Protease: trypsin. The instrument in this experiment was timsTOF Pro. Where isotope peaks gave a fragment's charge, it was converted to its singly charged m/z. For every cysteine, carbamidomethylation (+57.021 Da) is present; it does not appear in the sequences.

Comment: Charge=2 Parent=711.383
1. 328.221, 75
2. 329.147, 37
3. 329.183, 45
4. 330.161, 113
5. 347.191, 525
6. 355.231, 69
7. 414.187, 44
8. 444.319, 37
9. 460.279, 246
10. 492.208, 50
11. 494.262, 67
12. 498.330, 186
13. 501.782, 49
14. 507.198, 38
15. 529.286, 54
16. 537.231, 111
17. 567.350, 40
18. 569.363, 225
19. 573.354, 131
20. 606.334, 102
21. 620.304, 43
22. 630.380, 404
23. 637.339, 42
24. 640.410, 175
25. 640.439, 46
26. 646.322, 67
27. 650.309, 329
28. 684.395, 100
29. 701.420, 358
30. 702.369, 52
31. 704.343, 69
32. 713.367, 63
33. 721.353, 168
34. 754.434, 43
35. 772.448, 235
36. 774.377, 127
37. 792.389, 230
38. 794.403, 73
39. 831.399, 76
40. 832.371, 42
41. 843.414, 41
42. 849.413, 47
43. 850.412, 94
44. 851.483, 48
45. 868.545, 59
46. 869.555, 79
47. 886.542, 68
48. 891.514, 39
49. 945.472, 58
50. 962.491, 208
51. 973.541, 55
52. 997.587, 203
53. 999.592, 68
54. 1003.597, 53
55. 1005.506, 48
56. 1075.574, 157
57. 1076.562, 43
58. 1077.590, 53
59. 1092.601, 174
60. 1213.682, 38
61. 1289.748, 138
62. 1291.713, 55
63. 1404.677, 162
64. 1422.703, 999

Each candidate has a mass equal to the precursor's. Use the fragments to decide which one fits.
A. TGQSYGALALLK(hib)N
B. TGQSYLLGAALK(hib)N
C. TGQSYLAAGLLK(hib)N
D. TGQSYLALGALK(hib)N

(C)
Matched b and y ions by option: 7 for A, 7 for B, 13 for C and 9 for D.

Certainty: 0.90
Marked peaks: 347.191 (y2), 460.279 (y3), 573.354 (y4), 630.380 (y5), 701.420 (y6), 772.448 (y7), 537.231 (b5), 650.309 (b6), 721.353 (b7), 792.389 (b8), 849.413 (b9), 962.491 (b10), 1075.574 (b11), 329.183 (y2-H2O), 330.161 (y2-NH3), 684.395 (y6-NH3), 774.377 (b8-H2O), 831.399 (b9-H2O), 832.371 (b9-NH3), 945.472 (b10-NH3), 702.369 (precursor-H2O 2+), 328.221 (internal LK(hib)), 355.231 (internal AGLL), 498.330 (internal GLLK(hib))